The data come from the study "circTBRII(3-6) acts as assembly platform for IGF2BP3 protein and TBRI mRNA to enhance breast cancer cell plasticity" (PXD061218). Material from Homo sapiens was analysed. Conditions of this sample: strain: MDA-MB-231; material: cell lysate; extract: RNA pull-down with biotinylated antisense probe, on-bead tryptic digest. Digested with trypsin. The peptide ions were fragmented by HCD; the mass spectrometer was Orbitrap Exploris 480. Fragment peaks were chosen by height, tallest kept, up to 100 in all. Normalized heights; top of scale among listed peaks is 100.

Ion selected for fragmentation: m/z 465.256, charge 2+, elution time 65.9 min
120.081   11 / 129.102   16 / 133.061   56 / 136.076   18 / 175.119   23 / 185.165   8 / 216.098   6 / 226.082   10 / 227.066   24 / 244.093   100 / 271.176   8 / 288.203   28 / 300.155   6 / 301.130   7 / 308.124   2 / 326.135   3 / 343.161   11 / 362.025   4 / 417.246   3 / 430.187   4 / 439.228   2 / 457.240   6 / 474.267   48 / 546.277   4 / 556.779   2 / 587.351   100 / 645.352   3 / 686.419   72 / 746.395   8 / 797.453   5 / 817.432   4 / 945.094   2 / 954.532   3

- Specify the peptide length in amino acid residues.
  The peptide is 8 residues long.

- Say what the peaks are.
  175.119,y1
288.203,y2
417.246,y3
474.267,y4
587.351,y5
686.419,y6
244.093,b2
343.161,b3
271.176,y2-NH3
457.240,y4-NH3
797.453,y7-NH3
226.082,b2-H2O
227.066,b2-NH3
326.135,b3-NH3
216.098,a2
300.155,int LGE

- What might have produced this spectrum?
    DQVLGELR (almost certain, 99%)

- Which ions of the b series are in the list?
  b2 and b3.

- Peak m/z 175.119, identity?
  m/z 175.119 is assigned as y1, that is, the last residue (R), charge 1+.

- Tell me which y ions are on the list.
  y1, y2, y3, y4, y5 and y6.